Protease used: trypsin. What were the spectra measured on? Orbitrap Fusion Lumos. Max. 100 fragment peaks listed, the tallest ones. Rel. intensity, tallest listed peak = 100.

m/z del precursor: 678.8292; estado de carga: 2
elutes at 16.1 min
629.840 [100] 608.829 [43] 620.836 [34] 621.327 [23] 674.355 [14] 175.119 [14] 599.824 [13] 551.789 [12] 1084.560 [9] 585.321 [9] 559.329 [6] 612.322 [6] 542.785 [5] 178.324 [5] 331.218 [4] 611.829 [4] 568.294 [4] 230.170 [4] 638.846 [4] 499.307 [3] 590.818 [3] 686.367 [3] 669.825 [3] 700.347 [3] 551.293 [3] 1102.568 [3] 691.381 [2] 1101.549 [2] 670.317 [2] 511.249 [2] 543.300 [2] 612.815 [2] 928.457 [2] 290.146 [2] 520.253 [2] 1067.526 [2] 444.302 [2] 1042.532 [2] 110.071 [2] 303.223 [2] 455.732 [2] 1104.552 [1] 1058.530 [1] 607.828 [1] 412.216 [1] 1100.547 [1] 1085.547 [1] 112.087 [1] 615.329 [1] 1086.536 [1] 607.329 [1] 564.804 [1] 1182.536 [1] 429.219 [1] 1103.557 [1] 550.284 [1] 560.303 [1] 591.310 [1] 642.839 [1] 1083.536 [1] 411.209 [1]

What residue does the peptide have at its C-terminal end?
It is arginine (R).

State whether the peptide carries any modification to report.
Yes, the peptide has a TMT 6/10/11-plex tag on the N-terminus and phosphorylation on S5.

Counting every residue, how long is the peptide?
9 residues.

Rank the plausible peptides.
- (tmt)-TLDDS(ph)ANRR [98%]

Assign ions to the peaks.
y1+ +R at 175.119 | b1+ +(tmt)-T at 331.218 | b2+ +L at 444.302 | b3+ +D at 559.329 | b4+ +D at 674.355 | b8+ at 1182.536 | y5-H3PO4+ at 585.321 | y6-H3PO4+ at 700.347 | b7-H3PO4+ at 928.457 | b8-H3PO4+ at 1084.560 | b8-H3PO4++ at 542.785 | a1+ at 303.223 | prec-H3PO4++ at 629.840 | prec-H2O++ at 669.825 | prec-NH3++ at 670.317 | imm. R-NH3 at 112.087 | whole tag at 230.170